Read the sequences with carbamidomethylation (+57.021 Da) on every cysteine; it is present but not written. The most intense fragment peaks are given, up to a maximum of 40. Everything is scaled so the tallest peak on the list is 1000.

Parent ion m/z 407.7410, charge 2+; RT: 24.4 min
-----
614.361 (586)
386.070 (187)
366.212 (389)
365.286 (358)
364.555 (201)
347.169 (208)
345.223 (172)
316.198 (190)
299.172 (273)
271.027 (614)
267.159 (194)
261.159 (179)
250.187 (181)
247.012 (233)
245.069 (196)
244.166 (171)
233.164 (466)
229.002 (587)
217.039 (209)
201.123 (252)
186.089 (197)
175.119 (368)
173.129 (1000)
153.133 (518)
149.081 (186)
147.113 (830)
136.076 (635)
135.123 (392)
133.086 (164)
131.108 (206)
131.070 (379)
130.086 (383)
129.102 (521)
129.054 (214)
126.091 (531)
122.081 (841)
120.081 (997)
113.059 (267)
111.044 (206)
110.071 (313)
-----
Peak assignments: 135.123 (y1-H2O); 136.076 (imm(Y)); 153.133 (y1); 173.129 (a2); 201.123 (b2); 299.172 (y2-NH3); 316.198 (y2); 614.361 (y5)
Proposed peptide: TVGQLYK[+6.0201] 95%
Mods: a heavy SILAC label on K7; Elemental formula: C31[13C]6H61N9O11; Intensity explained: 26%; Neutral mass: 813.467 Da; Residues the ladder does not order: T1-V2, G3-L5

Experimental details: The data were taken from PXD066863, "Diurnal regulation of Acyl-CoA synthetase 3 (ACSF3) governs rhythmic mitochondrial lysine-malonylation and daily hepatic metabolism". The analysed material came from Mus musculus. Conditions of this sample: material: liver; genotype: Acsf3 knockdown (sh-Acsf3); time: 21 hour; extract: anti-malonyl-lysine antibody enrichment; spike-in: heavy SILAC liver reference mix. Digest: trypsin. MS2 spectra: HCD, acquired on Orbitrap Exploris 480.